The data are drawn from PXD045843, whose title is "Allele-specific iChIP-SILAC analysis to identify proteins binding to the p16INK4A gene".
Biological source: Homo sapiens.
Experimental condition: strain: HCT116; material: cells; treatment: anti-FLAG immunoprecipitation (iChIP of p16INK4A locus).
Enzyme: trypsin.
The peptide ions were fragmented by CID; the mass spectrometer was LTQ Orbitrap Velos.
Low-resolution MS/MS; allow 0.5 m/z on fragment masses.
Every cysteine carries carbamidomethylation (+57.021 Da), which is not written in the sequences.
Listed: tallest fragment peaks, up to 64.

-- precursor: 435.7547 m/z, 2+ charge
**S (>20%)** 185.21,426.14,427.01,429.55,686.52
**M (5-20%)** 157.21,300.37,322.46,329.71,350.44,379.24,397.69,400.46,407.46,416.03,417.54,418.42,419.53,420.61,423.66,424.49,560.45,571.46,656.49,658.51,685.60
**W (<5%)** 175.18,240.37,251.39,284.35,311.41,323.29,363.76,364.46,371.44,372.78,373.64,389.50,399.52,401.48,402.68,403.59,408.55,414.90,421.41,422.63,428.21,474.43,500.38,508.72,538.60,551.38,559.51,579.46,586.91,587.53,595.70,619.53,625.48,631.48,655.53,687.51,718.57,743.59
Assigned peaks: {"y2 +SK(+6)": 240.37, "y3 +A": 311.41, "y5 +FI": 571.46, "y6 +D": 686.52, "b2 +AL": 185.21, "b3 +D": 300.37, "b5 +FI": 560.45, "b6 +A": 631.48, "b7 +S": 718.57, "a2": 157.21, "y6 13C": 687.51}
Shortlist:
- ALDFIASK(+6) [99%]
Modified residues: a heavy SILAC label on K8 | Elemental formula: C34[13C]6H65N9O12 | Monoisotopic mass: 869.4954 Da | Precursor error: -0.6 ppm | Share of listed intensity explained: 34% | Bond coverage: 5 of 7